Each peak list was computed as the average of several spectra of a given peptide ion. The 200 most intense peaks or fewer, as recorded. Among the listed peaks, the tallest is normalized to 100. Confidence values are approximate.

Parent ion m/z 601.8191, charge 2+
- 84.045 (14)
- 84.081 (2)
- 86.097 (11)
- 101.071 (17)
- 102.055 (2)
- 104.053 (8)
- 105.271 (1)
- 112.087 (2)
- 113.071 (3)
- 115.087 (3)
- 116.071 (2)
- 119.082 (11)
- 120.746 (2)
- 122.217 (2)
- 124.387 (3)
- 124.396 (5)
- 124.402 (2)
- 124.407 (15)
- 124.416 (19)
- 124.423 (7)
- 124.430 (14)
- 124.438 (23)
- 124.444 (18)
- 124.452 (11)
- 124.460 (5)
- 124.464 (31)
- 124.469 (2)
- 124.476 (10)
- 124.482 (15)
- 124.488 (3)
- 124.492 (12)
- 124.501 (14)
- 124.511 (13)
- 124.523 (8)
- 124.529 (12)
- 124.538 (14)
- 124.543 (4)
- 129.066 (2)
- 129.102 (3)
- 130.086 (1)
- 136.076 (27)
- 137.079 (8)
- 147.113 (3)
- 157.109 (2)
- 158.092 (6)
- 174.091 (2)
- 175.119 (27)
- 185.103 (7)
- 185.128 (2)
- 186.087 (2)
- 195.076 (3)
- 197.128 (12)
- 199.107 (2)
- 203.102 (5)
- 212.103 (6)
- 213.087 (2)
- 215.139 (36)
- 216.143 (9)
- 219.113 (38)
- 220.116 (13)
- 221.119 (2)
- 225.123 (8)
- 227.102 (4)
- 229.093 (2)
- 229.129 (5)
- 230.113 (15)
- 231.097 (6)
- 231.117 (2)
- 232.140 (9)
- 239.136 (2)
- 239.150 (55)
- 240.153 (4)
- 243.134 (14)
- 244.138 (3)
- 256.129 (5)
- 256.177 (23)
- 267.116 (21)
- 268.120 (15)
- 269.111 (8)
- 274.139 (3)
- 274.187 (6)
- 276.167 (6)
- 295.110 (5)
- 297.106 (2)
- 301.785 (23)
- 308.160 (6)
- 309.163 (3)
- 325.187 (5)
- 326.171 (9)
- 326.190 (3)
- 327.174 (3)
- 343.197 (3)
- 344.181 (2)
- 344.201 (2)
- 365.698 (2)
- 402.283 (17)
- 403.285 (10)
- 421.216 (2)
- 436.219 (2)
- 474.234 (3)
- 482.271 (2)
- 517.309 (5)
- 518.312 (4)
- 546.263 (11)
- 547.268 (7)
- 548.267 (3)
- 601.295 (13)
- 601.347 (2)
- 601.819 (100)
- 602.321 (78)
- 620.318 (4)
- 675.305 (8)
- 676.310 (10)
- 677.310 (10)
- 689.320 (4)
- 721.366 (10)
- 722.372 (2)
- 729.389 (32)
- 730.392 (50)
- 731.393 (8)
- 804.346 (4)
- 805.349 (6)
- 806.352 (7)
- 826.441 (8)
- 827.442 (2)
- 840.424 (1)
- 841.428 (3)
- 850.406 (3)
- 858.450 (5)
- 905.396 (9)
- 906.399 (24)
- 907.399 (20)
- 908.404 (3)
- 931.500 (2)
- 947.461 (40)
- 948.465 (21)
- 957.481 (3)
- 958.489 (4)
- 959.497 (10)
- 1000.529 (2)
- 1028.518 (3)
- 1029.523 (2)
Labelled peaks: 175.119 [y1+ +R] | 620.318 [y6+] | 721.366 [y7+ +T] | 850.406 [y8+ +E] | 947.461 [y9+ +P] | 474.234 [y9++] | 256.177 [b2+ +VR] | 482.271 [b4+ +PE] | 826.441 [b8+] | 957.481 [b9+ +M] | 1028.518 [b10+ +A] | 157.109 [y1-H2O+] | 158.092 [y1-NH3+] | 229.129 [y2-NH3+] | 239.150 [b2-NH3+] | 1000.529 [a10+] | 601.819 [precursor++] | 84.045 [imm E-H2O] | 102.055 [imm E] | 104.053 [imm M] | 112.087 [imm R-NH3] | 240.153 [b2-NH3+ isotope] | 602.321 [precursor++ isotope] | 722.372 [y7+ isotope] | 827.442 [b8+ isotope] | 948.465 [y9+ isotope] | 1029.523 [b10+ isotope]
Likeliest peptide: VRPETTAAMAR, probability 0.99
PTMs: none
Backbone bonds with an ion: 7 of 10
Protein match: Putative sgc region protein SgcQ (sgcQ, P39364)
Position in protein: 71-81

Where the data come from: Sample: Escherichia coli. The data were collected using HCD fragmentation.